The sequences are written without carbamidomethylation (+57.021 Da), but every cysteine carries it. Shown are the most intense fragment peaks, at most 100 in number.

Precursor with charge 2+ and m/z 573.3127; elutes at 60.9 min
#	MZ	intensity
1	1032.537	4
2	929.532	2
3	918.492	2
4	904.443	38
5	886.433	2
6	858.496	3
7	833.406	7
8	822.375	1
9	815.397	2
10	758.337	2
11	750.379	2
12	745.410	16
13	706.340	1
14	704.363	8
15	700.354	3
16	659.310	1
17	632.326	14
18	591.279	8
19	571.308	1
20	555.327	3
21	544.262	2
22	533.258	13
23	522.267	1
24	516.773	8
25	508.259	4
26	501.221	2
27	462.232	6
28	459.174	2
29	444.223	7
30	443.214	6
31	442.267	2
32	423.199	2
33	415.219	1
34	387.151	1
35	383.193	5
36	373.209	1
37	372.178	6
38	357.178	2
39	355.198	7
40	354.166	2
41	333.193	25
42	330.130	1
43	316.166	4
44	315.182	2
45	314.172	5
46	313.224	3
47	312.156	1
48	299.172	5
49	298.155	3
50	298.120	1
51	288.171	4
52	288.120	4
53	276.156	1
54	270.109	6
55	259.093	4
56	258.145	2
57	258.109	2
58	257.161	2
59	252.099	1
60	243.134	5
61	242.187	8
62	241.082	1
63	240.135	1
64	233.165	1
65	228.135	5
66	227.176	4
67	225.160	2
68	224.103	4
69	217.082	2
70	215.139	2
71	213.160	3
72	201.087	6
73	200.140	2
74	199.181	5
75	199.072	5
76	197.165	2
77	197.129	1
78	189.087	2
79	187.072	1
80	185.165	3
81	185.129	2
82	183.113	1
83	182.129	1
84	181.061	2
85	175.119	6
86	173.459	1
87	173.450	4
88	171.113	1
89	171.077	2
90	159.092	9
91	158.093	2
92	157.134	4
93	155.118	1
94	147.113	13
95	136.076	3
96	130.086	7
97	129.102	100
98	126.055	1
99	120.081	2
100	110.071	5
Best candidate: LKAEIEEWK
Match confidence: confident
Elemental formula: C53H84N12O16
Calculated monoisotopic mass: 1144.6128 Da
Share of listed intensity explained: 57%
Bonds covered: 8 of 8
Protein match: Protein GrpE (grpE, Q8RH07)
Protein positions: 57-65
Taxon: Fusobacterium nucleatum
Observed mass: 1144.611 Da
Order not shown by the fragments: none
Fragment matches:
147.113,y1
333.193,y2
462.232,y3
591.279,y4
704.363,y5
833.406,y6
904.443,y7
1032.537,y8
516.773,y8^2
242.187,b2
313.224,b3
442.267,b4
129.102,y1-18
130.086,y1-17
315.182,y2-18
316.166,y2-17
444.223,y3-18
815.397,y6-18
886.433,y7-18
508.259,y8-17^2
225.160,b2-17
314.172,int(AEI)
354.166,int(EIE-18)
372.178,int(EIE)
443.214,int(AEIE)
501.221,int(EIEE)
159.092,Imm-W

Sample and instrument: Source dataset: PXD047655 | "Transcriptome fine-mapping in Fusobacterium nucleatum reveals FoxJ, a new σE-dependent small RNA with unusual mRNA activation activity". Sample origin: Fusobacterium nucleatum subsp. nucleatum ATCC 23726. Sample conditions: strain: ATCC 23726; material: cells; genome: NZ_CP028109.1. For digestion, trypsin was used. How were the spectra acquired? On Orbitrap Fusion, using HCD.